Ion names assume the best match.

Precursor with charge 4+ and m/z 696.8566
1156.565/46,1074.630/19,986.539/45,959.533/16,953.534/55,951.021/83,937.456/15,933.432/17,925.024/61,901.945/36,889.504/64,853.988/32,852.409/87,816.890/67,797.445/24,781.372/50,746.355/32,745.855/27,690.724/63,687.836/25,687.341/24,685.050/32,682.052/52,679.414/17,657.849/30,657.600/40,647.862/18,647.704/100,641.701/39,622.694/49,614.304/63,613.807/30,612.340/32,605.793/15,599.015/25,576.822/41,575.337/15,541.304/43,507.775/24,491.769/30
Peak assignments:
mz,ion
745.855,y14^2
781.372,y15^2 +A
816.890,y16^2 +A
852.409,y17^2 +A
901.945,y18^2 +V
937.456,y19^2 +A
491.769,b10^2
541.304,b11^2 +V
576.822,b12^2 +A
612.340,b13^2 +A
647.862,b14^2 +A
746.355,y14^2 iso1
Candidate sequences:
1. KAQLAEAAQAVAAAQAEAAEARARAEAM[+15.9949] (prob. 0.60)

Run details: The sample derives from Chlamydomonas reinhardtii. Sample conditions: run type: fraction series; strain: UTEX 90; material: whole-cell native extract; treatment: DSSO crosslinking (0.5 mM, 1 hour); extract: size exclusion chromatography fraction of native extract; fraction: SEC fraction 16. Protease for the digest: chymotrypsin. How were the spectra acquired? On Orbitrap Fusion Lumos, using CID.